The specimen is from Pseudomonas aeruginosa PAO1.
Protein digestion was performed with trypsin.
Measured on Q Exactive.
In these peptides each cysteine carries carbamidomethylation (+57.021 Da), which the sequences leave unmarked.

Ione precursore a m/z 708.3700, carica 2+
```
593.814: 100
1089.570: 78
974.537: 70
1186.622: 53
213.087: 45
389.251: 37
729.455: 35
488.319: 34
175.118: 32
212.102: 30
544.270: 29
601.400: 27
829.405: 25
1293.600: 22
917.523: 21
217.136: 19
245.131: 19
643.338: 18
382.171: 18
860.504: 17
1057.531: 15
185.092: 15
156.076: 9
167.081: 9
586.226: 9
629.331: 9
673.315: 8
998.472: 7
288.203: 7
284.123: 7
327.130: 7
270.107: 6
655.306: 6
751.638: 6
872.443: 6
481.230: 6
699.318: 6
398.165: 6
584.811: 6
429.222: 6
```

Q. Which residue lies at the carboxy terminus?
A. R, arginine.

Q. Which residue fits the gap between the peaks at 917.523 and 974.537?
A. The interval measures 57.014 and matches glycine (G), residue mass 57.021.

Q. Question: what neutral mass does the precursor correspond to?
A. The calculation (m/z − 1.00728) × 2 returns 1414.725 Da.

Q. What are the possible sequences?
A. ASAPDGGMQIVTIR
Assignment confidence: confident

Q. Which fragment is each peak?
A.
  175.118 y1
  185.092 internal PD-CO
  212.102 b3-H2O
  213.087 internal PD
  270.107 internal PDG
  284.123 internal APD
  288.203 y2
  327.130 internal PDGG
  389.251 y3
  488.319 y4
  584.811 y11-H2O(2+)
  586.226 internal PDGGMQ
  593.814 y11(2+)
  601.400 y5
  629.331 y12(2+)
  729.455 y6
  860.504 y7
  917.523 y8
  974.537 y9
  1089.570 y10
  1186.622 y11

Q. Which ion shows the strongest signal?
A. Peak m/z 593.814 -> y11(2+): the last 11 residues (PDGGMQIVTIR), charge 2+.

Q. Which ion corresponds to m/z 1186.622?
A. m/z: 1186.622 | Ion: y11 | Description: the last 11 residues (PDGGMQIVTIR), charge 1+

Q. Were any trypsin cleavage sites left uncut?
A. Missed cleavages: none.

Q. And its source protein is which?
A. Peptidyl-prolyl cis-trans isomerase (slyD, Q9I5A3), residues 98 to 111.